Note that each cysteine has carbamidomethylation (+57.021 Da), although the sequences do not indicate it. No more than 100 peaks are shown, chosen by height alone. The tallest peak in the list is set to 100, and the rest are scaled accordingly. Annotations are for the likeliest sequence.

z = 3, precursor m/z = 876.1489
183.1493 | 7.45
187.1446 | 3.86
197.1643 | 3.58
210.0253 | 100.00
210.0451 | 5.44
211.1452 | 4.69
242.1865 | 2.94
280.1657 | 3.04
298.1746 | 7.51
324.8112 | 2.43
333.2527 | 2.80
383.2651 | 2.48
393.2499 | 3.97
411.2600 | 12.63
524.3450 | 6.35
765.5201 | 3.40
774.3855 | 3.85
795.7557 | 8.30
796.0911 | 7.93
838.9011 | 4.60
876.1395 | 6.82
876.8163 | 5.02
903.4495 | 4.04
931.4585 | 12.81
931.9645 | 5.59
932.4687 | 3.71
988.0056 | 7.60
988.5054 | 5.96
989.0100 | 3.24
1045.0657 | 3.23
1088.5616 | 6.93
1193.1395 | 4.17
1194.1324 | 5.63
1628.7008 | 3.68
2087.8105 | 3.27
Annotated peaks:
y13²⁺ 774.3855
y14²⁺ +E 838.9011
y16²⁺ +GK 931.4585
y17²⁺ +I 988.0056
y21²⁺ 1193.1395
y21³⁺ 795.7557
b2 +KL 242.1865
b7 765.5201
b7²⁺ 383.2651
y21³⁺ M+1 796.0911
y16²⁺ M+1 931.9645
y16²⁺ M+2 932.4687
y17²⁺ M+1 988.5054
y17²⁺ M+2 989.0100
Possible sequences:
  KLPLSLIGKEPSFAARPCLNCVR (0.60)
  something else (0.40)
Neutral mass: 2625.425 Da

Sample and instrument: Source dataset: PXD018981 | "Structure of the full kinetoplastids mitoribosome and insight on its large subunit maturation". Species listed for the study: Leishmania tarentolae and Trypanosoma cruzi cruzi. Proteins were proteolysed with trypsin. Tandem mass spectra were obtained on Q Exactive.